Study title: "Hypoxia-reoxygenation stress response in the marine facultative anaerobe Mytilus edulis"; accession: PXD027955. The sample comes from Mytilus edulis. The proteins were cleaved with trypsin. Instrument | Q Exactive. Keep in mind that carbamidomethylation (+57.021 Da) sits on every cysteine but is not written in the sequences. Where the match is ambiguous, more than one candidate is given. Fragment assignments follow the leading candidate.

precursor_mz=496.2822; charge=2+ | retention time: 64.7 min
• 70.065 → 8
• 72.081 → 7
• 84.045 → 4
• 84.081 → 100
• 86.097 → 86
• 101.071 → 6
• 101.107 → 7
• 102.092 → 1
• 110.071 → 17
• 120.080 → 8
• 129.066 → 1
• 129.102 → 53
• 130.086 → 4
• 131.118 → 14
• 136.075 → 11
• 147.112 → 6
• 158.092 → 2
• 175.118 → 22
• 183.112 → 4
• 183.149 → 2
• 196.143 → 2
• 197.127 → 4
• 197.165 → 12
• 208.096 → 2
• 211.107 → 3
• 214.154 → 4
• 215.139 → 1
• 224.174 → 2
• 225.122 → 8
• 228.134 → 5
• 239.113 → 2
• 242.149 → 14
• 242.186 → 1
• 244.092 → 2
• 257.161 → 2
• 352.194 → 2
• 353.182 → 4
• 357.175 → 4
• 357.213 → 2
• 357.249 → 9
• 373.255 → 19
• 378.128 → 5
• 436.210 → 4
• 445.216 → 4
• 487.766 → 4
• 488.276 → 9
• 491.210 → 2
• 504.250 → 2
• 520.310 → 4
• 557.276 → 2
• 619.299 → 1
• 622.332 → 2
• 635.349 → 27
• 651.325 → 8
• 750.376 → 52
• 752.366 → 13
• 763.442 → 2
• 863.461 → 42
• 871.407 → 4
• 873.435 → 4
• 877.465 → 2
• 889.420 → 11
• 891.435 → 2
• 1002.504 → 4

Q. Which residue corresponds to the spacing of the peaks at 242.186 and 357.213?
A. A difference of 115.027 is observed; it matches aspartate (D), residue mass 115.027.

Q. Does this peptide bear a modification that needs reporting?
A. Negative.

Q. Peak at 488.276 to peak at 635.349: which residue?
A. The interval measures 147.073 and matches phenylalanine (F), residue mass 147.068.

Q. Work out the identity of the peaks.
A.
175.118: y1 +R
373.255: y3 +VV
488.276: y4 +D
635.349: y5 +F
750.376: y6 +D
863.461: y7 +L
242.186: b2 +KL
357.213: b3 +D
158.092: y1-NH3
257.161: y2-NH3
224.174: b2-H2O
101.107: a1
487.766: precursor-NH3 2+
378.128: DFD internal
491.210: LDFD internal
72.081: imm. V
84.081: imm. K-NH3
86.097: imm. L/I
120.080: imm. F

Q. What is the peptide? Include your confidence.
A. KLDFDVVR (99%)

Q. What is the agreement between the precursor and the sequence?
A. From the calculated m/z, 496.2822, an error of 0.0 ppm follows.

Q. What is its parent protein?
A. proteasome endopeptidase complex (MEDL_21537, A0A8S3RG78), residues 255 to 262.

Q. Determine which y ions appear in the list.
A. y1, y3, y4, y5, y6 and y7.